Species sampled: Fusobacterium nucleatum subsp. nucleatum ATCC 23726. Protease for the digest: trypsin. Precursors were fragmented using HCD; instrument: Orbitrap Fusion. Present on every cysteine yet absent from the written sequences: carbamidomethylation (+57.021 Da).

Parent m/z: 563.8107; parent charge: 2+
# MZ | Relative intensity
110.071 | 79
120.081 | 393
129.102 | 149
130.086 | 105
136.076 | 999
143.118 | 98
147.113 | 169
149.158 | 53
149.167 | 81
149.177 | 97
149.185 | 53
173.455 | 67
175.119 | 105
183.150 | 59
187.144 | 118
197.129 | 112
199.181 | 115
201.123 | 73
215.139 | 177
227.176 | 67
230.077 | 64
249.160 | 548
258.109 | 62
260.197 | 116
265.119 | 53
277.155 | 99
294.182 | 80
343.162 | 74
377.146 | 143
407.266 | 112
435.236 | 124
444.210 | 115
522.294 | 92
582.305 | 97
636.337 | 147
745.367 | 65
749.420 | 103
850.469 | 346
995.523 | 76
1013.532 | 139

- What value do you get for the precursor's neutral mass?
  Take the m/z, subtract 1.00728, multiply what remains by 2, and you get 1125.607 Da.

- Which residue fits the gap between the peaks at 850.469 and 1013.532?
  The observed gap, 163.063, agrees with the residue mass of tyrosine (Y), 163.063.

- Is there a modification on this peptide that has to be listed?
  Nope.

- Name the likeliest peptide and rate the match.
  IYTLNDFLK
Reliability: confident

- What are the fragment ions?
  y1: 147.113
y2: 260.197
y3: 407.266
y4: 522.294
y5: 636.337
y6: 749.420
y7: 850.469
y8: 1013.532
b2: 277.155
y1-H2O: 129.102
y1-NH3: 130.086
y8-H2O: 995.523
a2: 249.160
internal-TL-CO: 187.144
internal-TL-H2O: 197.129
internal-TL: 215.139
internal-ND: 230.077
internal-YT: 265.119
internal-LND: 343.162
internal-NDF: 377.146
internal-TLND: 444.210
F immonium: 120.081
Y immonium: 136.076